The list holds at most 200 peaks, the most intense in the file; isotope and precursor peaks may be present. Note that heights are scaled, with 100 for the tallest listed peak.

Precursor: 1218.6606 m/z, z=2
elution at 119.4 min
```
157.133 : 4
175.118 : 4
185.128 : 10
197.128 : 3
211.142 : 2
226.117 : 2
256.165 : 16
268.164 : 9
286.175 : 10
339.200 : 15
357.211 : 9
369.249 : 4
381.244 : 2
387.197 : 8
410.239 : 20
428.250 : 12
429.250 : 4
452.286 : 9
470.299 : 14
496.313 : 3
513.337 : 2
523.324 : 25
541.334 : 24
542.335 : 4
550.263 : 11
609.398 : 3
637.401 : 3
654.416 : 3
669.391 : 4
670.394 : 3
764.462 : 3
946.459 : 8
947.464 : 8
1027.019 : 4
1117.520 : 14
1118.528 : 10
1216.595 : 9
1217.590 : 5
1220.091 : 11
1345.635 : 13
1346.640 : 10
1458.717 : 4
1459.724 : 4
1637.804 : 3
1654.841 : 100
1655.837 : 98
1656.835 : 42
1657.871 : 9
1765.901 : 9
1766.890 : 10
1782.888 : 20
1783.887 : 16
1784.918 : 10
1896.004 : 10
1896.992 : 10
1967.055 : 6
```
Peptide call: ALALTALQPVVE(+14.02)VGNPLGEYPDR, 0.35
Ions assigned:
y15	1654.841
y15 13C	1655.837
y15 13C2	1656.835
b6-18	523.324
b6	541.334
y16	1782.888
internal-ALQP	410.239
b3	256.165
y16 13C	1783.887
internal-LQP	339.200
b5	470.299
y10	1117.520
y4	550.263
b2	185.128
y17 13C	1896.992
internal-ALT	286.175
y10 13C	1118.528
y17	1896.004
y11	1216.595
internal-ALTA	357.211
internal-PLG	268.164
b5-18	452.286
y8	946.459
y3	387.197
y8 13C	947.464
y11 13C	1217.590
y1	175.118
b4	369.249
a2	157.133
b6 13C	542.335
y13 13C	1459.724
y13	1458.717
y15-17	1637.804
b7	654.416
b8-18	764.462
internal-PV	197.128
a6	513.337
internal-PL	211.142
internal-QP	226.117

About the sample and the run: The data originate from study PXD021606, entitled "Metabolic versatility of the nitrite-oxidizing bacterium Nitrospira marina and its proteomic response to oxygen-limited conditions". Taxonomy: Nitrospira marina Nb-295. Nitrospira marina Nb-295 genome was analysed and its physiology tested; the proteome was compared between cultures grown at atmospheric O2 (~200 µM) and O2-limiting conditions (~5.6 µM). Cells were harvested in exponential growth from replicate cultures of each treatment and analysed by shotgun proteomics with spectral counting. Recorded for this sample: strain: Nb-295; material: cells. enzyme=trypsin. These spectra were measured on Q Exactive.